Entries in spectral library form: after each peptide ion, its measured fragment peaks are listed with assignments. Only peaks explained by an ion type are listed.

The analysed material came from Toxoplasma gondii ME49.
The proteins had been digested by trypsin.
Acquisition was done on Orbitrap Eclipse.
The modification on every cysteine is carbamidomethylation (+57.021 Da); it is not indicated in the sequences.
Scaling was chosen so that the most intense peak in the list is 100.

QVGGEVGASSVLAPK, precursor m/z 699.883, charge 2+
829.480 <100> = y9
690.881 <87> = p-18^2
1171.635 <83> = y13
244.166 <54> = y2
200.140 <51> = a2
928.544 <43> = y10
244.093 <37> = int GGE
454.195 <31> = b5-17
1137.593 <26> = b13-18
325.152 <20> = b4-17
315.204 <19> = y3
228.135 <17> = b2
1066.556 <15> = b12-18
772.458 <12> = y8
428.288 <12> = y4
268.130 <12> = b3-17
953.473 <10> = b11-18
453.210 <9> = b5-18
1114.610 <9> = y12
187.071 <9> = int GE
210.124 <9> = b2-18
226.156 <8> = y2-18
343.162 <8> = int VGGE
553.265 <8> = b6-17
129.102 <8> = y1-18
211.108 <8> = b2-17
586.321 <8> = y13^2
471.222 <7> = b5
614.385 <7> = y6
147.113 <7> = y1
1057.587 <6> = y11
854.402 <6> = b10-18
Certainty: 99%

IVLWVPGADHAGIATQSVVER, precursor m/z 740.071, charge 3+
804.414 <100> = y16^2
213.160 <39> = b2
853.946 <32> = y17^2
185.165 <31> = a2
1059.582 <24> = y10
1130.615 <24> = y11
300.171 <21> = int LW
889.475 <18> = y8
795.905 <13> = y16-17^2
549.245 <12> = int PGADHA
938.464 <12> = y18-17^2
399.239 <11> = int VLW
1267.668 <11> = y12
1607.817 <10> = y16
947.493 <10> = y18^2 13C
326.246 <9> = b3
478.206 <9> = int PGADH
341.145 <8> = int PGAD
272.175 <8> = int LW-28
1003.525 <8> = y19^2
795.403 <8> = y16-18^2
634.341 <7> = y12^2
159.091 <7> = imm. W
512.324 <6> = b4
818.428 <6> = y7
946.992 <6> = y18^2
175.119 <5> = y1
1382.753 <4> = b14-18
243.136 <4> = y4-17^2
Certainty: 99%

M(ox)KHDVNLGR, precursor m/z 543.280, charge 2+
810.420 <100> = y7
511.277 <56> = p-64^2
673.365 <56> = y6
405.716 <44> = y7^2
110.071 <38> = imm. H
558.338 <28> = y5
84.080 <25> = imm. K-17
534.273 <23> = p-18^2
276.137 <22> = b2
175.118 <20> = y1
212.139 <16> = b2-64
86.096 <9> = imm. L/I
Certainty: 99%